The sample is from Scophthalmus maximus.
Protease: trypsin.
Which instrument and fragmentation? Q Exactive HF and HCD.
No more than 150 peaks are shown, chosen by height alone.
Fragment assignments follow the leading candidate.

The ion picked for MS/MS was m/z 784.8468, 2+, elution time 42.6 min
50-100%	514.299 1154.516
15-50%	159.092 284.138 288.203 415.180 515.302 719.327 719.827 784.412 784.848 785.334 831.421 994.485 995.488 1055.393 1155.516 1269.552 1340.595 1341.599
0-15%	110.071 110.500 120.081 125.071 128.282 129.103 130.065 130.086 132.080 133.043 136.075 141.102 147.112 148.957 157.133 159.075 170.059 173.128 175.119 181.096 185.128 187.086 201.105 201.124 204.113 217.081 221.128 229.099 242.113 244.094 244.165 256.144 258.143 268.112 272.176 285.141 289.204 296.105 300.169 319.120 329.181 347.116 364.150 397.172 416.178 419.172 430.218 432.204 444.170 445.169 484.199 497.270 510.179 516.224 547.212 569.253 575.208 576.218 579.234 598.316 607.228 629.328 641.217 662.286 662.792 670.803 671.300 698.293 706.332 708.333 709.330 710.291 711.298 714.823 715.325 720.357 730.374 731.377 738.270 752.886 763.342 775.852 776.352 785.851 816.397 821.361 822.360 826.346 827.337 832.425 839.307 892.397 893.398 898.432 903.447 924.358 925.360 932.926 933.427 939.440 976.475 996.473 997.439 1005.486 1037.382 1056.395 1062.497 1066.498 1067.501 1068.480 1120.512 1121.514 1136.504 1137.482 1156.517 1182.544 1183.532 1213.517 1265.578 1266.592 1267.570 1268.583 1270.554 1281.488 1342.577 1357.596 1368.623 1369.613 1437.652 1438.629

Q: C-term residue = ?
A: Residue: arginine (R).

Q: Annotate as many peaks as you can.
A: 175.119 y1 +R; 288.203 y2 +I; 514.299 y4 +PE; 629.328 y5 +D; 730.374 y6 +T; 831.421 y7 +T; 994.485 y8 +Y; 1154.516 y9 +C(cam); 1340.595 y10 +W; 670.803 y10^2; 1437.652 y11 +P; 719.327 y11^2; 229.099 b2 +MP; 415.180 b3 +W; 575.208 b4 +C(cam); 738.270 b5 +Y; 1055.393 b8 +TTD; 1281.488 b10 +PE; 497.270 y4-NH3; 976.475 y8-H2O; 1136.504 y9-H2O; 1137.482 y9-NH3; 569.253 y9-NH3^2; 662.286 y10-NH3^2; 397.172 b3-H2O; 1037.382 b8-H2O; 201.105 a2; 547.212 a4; 784.848 p^2; 217.081 int TD; 256.144 int PW-CO; 284.138 int PW; 319.120 int WC(cam)-CO; 347.116 int WC(cam); 444.170 int PWC(cam); 510.179 int WC(cam)Y; 133.043 immonium C(cam); 136.075 immonium Y; 159.092 immonium W; 285.141 int PW 13C; 289.204 y2 13C; 445.169 int PWC(cam) 13C; 515.302 y4 13C; 662.792 y10-NH3^2 13C; 671.300 y10^2 13C; 719.827 y11^2 13C; 731.377 y6 13C; 832.425 y7 13C; 995.488 y8 13C; 1056.395 b8 13C; 1155.516 y9 13C; 1156.517 y9 13C2; 1341.599 y10 13C

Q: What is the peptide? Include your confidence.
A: MPWC(cam)YTTDPEIR
Confidence: 0.99
Probably mixed in: LWSDAGIQEC(cam)FSR [z=2] - 300.169 b2; 698.293 y5; 939.440 y7; 1067.501 y9; 1269.552 y11